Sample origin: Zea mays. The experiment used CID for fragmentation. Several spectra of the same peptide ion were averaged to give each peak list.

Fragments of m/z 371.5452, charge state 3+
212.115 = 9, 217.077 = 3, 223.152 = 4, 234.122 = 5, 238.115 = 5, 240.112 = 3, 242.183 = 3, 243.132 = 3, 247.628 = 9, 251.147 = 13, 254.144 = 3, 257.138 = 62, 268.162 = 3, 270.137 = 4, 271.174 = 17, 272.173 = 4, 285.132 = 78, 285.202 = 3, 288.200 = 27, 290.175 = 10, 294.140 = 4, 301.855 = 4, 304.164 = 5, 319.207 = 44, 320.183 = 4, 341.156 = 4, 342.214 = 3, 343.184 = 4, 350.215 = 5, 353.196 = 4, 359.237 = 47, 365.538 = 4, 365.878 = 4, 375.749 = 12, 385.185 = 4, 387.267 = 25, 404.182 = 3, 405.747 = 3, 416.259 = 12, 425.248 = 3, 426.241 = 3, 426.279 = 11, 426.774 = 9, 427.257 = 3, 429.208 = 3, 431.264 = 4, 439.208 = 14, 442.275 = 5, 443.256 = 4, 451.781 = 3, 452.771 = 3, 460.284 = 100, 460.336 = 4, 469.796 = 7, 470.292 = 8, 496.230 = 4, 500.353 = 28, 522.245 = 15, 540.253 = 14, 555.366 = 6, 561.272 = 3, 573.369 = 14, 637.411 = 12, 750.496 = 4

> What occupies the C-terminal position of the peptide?
It is arginine (R).

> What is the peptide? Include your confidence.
{"HFPGTLTAIR": "near certain"}

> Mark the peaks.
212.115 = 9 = n/a, 217.077 = 3 = n/a, 223.152 = 4 = n/a, 234.122 = 5 = n/a, 238.115 = 5 = n/a, 240.112 = 3 = n/a, 242.183 = 3 = n/a, 243.132 = 3 = n/a, 247.628 = 9 = n/a, 251.147 = 13 = n/a, 254.144 = 3 = n/a, 257.138 = 62 = a2, 268.162 = 3 = n/a, 270.137 = 4 = n/a, 271.174 = 17 = y2-NH3, 272.173 = 4 = y2-NH3 13C, 285.132 = 78 = b2, 285.202 = 3 = n/a, 288.200 = 27 = y2, 290.175 = 10 = n/a, 294.140 = 4 = n/a, 301.855 = 4 = n/a, 304.164 = 5 = n/a, 319.207 = 44 = n/a, 320.183 = 4 = n/a, 341.156 = 4 = n/a, 342.214 = 3 = y3-NH3, 343.184 = 4 = n/a, 350.215 = 5 = n/a, 353.196 = 4 = n/a, 359.237 = 47 = y3, 365.538 = 4 = precursor-H2O^3+, 365.878 = 4 = precursor-H2O^3+ 13C, 375.749 = 12 = n/a, 385.185 = 4 = n/a, 387.267 = 25 = n/a, 404.182 = 3 = n/a, 405.747 = 3 = y8-H2O^2+, 416.259 = 12 = n/a, 425.248 = 3 = n/a, 426.241 = 3 = n/a, 426.279 = 11 = n/a, 426.774 = 9 = n/a, 427.257 = 3 = n/a, 429.208 = 3 = n/a, 431.264 = 4 = n/a, 439.208 = 14 = b4, 442.275 = 5 = y4-H2O, 443.256 = 4 = y4-NH3, 451.781 = 3 = n/a, 452.771 = 3 = n/a, 460.284 = 100 = y4, 460.336 = 4 = n/a, 469.796 = 7 = n/a, 470.292 = 8 = n/a, 496.230 = 4 = n/a, 500.353 = 28 = n/a, 522.245 = 15 = b5-H2O, 540.253 = 14 = b5, 555.366 = 6 = n/a, 561.272 = 3 = n/a, 573.369 = 14 = y5, 637.411 = 12 = n/a, 750.496 = 4 = n/a

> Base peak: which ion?
For m/z 460.284, the assignment is y4: the last 4 residues (TAIR), charge 1+.